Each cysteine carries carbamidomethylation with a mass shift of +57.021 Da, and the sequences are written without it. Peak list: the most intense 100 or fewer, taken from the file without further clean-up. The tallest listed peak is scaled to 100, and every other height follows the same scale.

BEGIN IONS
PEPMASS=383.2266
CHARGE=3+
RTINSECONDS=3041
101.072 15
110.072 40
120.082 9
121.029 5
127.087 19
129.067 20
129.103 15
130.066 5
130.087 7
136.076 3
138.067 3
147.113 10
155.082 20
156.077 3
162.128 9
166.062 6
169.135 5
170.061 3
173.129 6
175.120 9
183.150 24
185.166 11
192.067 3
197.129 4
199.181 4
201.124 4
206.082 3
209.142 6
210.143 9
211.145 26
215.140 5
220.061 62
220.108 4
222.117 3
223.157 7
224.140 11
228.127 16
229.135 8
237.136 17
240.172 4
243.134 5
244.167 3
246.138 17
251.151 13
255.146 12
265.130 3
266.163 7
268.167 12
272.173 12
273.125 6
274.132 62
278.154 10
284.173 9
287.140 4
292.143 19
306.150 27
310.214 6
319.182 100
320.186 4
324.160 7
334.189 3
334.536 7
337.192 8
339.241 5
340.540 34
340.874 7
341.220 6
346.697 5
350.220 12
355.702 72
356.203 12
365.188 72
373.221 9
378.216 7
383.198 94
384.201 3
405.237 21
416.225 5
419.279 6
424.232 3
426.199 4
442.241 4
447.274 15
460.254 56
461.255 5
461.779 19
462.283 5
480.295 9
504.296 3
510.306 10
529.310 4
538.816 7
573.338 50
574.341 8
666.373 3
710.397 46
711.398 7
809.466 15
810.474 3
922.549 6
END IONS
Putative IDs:
1) AGPLVHLSTPR: 0.99
Elemental formula: C51H86N16O14
Theoretical neutral mass: 1146.6509 Da
Species: Homo sapiens
Order taken from the database: none
Annotated peaks: 101.072 -> a2, 110.072 -> H immonium, 129.067 -> b2, 175.120 -> y1, 222.117 -> y4-NH3 2+, 255.146 -> y2-NH3, 268.167 -> internal GPL, 272.173 -> y2, 310.214 -> internal PLV, 340.540 -> y9 3+, 340.874 -> y9 3+ 13C, 346.697 -> y6-H2O 2+, 350.220 -> internal LVH, 355.702 -> y6 2+, 356.203 -> y6 2+ 13C, 373.221 -> y3, 405.237 -> y7 2+, 442.241 -> y4-H2O, 447.274 -> internal PLVH, 460.254 -> y4, 461.255 -> y4 13C, 461.779 -> y8 2+, 462.283 -> y8 2+ 13C, 510.306 -> y9 2+, 538.816 -> y10 2+, 573.338 -> y5, 574.341 -> y5 13C, 710.397 -> y6, 711.398 -> y6 13C, 809.466 -> y7, 810.474 -> y7 13C, 922.549 -> y8

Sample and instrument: In terms of species, the sample is from Homo sapiens. Sample details: method: Q Exactive, LC-MS/MS. These are HCD spectra.